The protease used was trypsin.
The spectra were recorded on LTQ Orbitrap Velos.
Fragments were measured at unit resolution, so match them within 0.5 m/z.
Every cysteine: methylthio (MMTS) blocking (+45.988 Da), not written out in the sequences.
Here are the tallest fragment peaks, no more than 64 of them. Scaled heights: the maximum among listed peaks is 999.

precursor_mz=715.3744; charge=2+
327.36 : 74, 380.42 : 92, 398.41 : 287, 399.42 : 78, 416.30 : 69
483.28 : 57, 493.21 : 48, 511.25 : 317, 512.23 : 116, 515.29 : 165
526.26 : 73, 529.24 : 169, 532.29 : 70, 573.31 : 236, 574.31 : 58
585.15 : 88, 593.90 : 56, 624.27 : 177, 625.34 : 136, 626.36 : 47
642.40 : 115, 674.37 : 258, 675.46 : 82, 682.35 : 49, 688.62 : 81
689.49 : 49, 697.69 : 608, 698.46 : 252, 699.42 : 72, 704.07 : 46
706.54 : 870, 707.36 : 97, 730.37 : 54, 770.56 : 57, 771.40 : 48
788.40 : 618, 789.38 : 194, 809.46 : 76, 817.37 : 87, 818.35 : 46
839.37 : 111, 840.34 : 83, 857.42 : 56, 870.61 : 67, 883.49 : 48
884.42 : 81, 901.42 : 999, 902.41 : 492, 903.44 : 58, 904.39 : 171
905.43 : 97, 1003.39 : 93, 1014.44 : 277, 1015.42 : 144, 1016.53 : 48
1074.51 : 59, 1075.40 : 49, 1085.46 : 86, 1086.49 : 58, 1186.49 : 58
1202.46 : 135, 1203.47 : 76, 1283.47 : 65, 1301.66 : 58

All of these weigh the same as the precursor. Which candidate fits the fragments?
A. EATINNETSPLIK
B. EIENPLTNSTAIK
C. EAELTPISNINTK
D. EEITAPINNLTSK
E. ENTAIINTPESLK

Choose E, ENTAIINTPESLK.

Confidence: fairly confident
Peak assignments: 416.30 is b4 | 511.25 is b5-H2O | 529.24 is b5 | 573.31 is y5 | 574.31 is y5 M+1 | 593.90 is y11++ | 624.27 is b6-H2O | 642.40 is b6 | 674.37 is y6 | 675.46 is y6 M+1 | 706.54 is p-H2O++ | 788.40 is y7 | 789.38 is y7 M+1 | 839.37 is b8-H2O | 857.42 is b8 | 883.49 is y8-H2O | 884.42 is y8-NH3 | 901.42 is y8 | 902.41 is y8 M+1 | 1014.44 is y9 | 1015.42 is y9 M+1 | 1085.46 is y10 | 1086.49 is y10 M+1